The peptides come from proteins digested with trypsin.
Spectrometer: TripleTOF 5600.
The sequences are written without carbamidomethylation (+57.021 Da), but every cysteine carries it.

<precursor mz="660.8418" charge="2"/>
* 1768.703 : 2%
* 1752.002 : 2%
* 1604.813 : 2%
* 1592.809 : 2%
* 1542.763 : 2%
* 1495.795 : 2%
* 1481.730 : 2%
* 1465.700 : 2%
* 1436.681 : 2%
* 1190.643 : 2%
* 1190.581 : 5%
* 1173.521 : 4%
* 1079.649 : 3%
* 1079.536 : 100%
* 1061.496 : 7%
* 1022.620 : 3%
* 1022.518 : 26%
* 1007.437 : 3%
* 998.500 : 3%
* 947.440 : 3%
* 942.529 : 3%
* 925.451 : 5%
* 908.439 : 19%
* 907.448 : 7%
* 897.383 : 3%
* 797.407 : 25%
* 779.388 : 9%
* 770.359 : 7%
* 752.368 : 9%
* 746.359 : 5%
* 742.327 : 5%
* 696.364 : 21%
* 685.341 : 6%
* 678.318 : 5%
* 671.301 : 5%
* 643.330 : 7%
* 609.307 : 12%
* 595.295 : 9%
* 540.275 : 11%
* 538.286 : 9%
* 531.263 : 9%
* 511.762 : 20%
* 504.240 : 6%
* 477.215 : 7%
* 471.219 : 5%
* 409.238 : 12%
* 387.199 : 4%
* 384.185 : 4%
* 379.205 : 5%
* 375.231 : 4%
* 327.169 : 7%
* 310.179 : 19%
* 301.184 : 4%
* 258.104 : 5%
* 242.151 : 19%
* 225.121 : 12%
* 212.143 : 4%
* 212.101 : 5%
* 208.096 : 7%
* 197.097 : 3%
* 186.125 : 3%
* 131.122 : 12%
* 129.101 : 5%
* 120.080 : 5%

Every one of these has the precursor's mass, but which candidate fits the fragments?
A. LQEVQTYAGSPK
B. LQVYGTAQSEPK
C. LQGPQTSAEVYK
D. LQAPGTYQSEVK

Pick C, LQGPQTSAEVYK. Matched b and y ions by option: 3 for A, 3 for B, 11 for C and 4 for D.

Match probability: 0.99
Peaks accounted for: y2 310.179; y3 409.238; y4 538.286; y6 696.364; y7 797.407; y8 925.451; y9 1022.518; y9^2 511.762; y10 1079.536; y10^2 540.275; b2 242.151; y1-18 129.101; y7-18 779.388; y8-18 907.448; y8-17 908.439; y10-18^2 531.263; y11-17 1190.581; y11-18^2 595.295; b2-17 225.121; b4-17 379.205; int. PQT 327.169